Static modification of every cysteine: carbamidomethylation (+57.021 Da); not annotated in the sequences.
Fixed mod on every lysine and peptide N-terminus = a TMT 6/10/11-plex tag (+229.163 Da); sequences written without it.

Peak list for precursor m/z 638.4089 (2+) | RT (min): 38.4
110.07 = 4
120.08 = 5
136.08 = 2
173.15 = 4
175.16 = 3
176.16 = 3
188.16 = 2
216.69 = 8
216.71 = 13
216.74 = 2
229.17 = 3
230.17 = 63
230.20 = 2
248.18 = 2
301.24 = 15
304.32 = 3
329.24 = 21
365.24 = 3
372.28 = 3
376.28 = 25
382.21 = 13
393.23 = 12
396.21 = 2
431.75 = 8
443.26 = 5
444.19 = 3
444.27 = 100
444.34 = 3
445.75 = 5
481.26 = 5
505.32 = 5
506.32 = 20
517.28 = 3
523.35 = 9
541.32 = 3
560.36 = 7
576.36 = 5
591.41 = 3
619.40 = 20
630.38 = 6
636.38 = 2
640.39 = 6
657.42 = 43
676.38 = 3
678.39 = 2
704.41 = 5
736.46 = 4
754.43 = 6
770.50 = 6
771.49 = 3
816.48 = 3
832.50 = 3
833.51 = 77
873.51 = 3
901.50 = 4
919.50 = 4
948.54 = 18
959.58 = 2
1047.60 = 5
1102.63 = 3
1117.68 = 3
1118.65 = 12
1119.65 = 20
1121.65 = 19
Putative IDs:
1. YLLPPSK (prob. 99%)
Chemical formula: C56[13C]8H104N10[15N]2O14 | Monoisotopic mass: 1274.8004 Da | Mass error: +2.2 ppm | Explained intensity: 31% | From protein: tRNA (34-2'-O)-methyltransferase regulator WDR6 (Wdr6, Q5XFW6) | Residues: 484-490 | Protein's organism: Rattus norvegicus | Observed mass: 1274.803 Da
What each peak is: 136.08 Y immonium | 230.17 whole tag | 365.24 a1+ | 376.28 y1+ | 393.23 b1+ | 506.32 b2+ | 560.36 y3+ | 591.41 a3+ | 619.40 b3+ | 640.39 y4-NH3+ | 657.42 y4+ | 770.50 y5+
Likely co-fragmented peptide: VDPVNFK, 2+, precursor 638.89. Ions: 444.27 b2+ | 523.35 y2+ | 541.32 b3+ | 736.46 y4+ | 754.43 b5+ | 833.51 y5+ | 901.50 b6+ | 948.54 y6+

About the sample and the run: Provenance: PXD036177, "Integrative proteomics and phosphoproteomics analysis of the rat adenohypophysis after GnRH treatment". Source organism: Rattus norvegicus. Experimental condition: material: adenohypophysis; multiplexed conditions: negative control and GnRH (gonadorelin) treated. Protein cleavage by trypsin. Note that the data were acquired on Q Exactive HF with HCD fragmentation.